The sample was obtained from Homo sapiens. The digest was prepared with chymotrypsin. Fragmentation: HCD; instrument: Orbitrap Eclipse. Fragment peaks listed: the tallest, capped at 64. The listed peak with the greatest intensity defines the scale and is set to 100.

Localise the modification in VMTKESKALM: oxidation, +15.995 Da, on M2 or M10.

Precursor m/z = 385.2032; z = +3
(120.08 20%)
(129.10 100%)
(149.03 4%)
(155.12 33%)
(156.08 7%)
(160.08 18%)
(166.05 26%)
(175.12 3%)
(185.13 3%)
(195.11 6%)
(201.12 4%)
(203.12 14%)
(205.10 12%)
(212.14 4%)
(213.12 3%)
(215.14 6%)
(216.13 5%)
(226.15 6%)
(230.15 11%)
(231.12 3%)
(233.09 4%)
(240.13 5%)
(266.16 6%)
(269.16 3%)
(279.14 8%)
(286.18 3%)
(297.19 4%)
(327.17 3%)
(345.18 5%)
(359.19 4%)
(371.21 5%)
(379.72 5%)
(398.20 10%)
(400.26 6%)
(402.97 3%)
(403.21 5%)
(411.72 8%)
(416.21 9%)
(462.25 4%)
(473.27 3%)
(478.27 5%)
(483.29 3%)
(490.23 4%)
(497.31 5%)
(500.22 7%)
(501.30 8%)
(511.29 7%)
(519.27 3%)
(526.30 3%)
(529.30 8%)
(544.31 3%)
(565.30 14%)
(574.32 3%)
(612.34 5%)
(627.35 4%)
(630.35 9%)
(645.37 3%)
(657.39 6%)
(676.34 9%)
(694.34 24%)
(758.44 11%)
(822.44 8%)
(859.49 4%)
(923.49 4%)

The evidence from y1 at 166.05, y5 at 565.30 and y6 at 694.34 fits M10 and not M2. VMTKESKALM(+15.99), modified at M10.

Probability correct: 99%
Assigned peaks: {"166.05": "y1", "279.14": "y2", "478.27": "y4", "565.30": "y5", "694.34": "y6", "822.44": "y7", "411.72": "y7^2", "923.49": "y8", "462.25": "y8^2", "676.34": "b6", "215.14": "y2-64", "286.18": "y3-64", "231.12": "y4-17^2", "501.30": "y5-64", "630.35": "y6-64", "758.44": "y7-64", "379.72": "y7-64^2", "403.21": "y7-17^2", "859.49": "y8-64", "203.12": "a2", "327.17": "int KES-18", "345.18": "int KES", "359.19": "int TKE", "400.26": "int SKAL", "416.21": "int ESKA", "473.27": "int KESK", "490.23": "int MTKE"}